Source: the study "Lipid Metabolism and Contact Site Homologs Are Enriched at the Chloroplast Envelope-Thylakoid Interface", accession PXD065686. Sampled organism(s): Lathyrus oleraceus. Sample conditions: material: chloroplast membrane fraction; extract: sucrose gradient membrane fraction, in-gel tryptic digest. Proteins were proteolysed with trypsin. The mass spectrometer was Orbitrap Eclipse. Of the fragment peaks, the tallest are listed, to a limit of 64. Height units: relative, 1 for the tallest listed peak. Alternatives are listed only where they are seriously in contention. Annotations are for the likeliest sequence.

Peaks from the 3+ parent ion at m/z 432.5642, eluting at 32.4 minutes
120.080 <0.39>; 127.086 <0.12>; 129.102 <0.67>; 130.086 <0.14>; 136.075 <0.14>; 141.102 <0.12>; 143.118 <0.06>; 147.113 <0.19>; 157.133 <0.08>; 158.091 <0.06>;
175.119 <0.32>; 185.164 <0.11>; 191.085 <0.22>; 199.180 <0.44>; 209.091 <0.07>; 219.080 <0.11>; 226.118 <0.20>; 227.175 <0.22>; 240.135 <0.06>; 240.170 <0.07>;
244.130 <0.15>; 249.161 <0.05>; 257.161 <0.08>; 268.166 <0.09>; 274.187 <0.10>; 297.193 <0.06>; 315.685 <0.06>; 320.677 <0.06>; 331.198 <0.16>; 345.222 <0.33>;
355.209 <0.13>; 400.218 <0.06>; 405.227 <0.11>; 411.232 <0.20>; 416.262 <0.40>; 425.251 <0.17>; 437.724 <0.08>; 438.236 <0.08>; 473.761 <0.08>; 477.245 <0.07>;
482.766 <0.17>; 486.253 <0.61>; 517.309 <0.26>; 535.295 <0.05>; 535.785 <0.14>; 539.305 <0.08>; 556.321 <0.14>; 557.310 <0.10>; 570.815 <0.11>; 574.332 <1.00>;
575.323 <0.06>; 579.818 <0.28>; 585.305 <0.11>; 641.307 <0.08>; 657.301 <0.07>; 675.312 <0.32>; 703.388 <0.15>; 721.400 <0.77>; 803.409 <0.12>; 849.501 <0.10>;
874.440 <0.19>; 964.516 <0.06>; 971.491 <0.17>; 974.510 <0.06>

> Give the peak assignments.
175.119  y1 +R
274.187  y2 +V
345.222  y3 +A
416.262  y4 +A
517.309  y5 +T
574.332  y6 +G
721.400  y7 +F
849.501  y8 +K
425.251  y8^2+
964.516  y9 +D
482.766  y9^2+
539.305  y10^2+ +I
219.080  b2 +M[Oxidation]A
158.091  y1-NH3
257.161  y2-NH3
556.321  y6-H2O
557.310  y6-NH3
703.388  y7-H2O
473.761  y9-H2O^2+
268.166  b3-CH4SO
191.085  a2
411.232  p-CH4SO^3+
244.130  internal DK
120.080  F immonium

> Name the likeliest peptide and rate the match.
{"M[Oxidation]AIDKFGTAAVR": "99%"}

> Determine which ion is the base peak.
m/z 574.332 corresponds to y6, i.e. the last 6 residues (GTAAVR), charge 1+.

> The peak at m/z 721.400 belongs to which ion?
Ion: y7. m/z: 721.400. Corresponds to the last 7 residues (FGTAAVR), charge 1+.

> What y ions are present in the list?
y1, y2, y3, y4, y5, y6, y7, y8, y9 and y10.